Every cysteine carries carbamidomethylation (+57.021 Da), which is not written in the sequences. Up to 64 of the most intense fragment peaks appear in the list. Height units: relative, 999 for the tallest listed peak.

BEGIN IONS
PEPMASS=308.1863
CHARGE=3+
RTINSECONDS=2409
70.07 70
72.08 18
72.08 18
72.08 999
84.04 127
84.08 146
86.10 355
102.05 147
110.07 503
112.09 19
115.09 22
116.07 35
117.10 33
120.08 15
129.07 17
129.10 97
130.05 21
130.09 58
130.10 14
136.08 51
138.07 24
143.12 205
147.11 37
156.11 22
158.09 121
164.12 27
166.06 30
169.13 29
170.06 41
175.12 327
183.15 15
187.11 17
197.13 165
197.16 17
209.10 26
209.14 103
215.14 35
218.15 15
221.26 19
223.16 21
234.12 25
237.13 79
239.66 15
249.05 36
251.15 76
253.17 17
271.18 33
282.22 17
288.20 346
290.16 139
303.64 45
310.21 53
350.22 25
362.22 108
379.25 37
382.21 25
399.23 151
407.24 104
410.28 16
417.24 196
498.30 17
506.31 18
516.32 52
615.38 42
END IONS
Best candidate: GLHVVEIR, confident
PTMs: none | Molecular formula: C41H71N13O11 | Mass error: -2.7 ppm | Share of listed intensity explained: 74% | Bond coverage: 5 of 7 | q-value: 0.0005 | Protein's organism: Homo sapiens | Precursor neutral mass: 921.537 Da | Residues whose order the peaks leave open: G1-H3
Annotation: {"175.12": "y1 +R", "288.20": "y2 +I", "417.24": "y3 +E", "516.32": "y4 +V", "615.38": "y5 +V", "407.24": "b4", "506.31": "b5 +V", "158.09": "y1-NH3", "271.18": "y2-NH3", "399.23": "y3-H2O", "498.30": "y4-H2O", "290.16": "b3-H2O", "143.12": "a2", "379.25": "a4", "209.14": "int(HV-CO)", "223.16": "int(LH-CO)", "237.13": "int(HV)", "251.15": "int(LH)", "350.22": "int(LHV)", "72.08": "Imm-V", "84.04": "Imm-E-H2O", "86.10": "Imm-L/I", "102.05": "Imm-E", "110.07": "Imm-H", "112.09": "Imm-R-NH3"}

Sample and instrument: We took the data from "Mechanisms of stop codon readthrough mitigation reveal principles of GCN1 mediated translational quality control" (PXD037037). The study covers Caenorhabditis elegans and Homo sapiens. The digestion used trypsin. For these measurements the instrument was Q Exactive HF and fragmentation was done by HCD.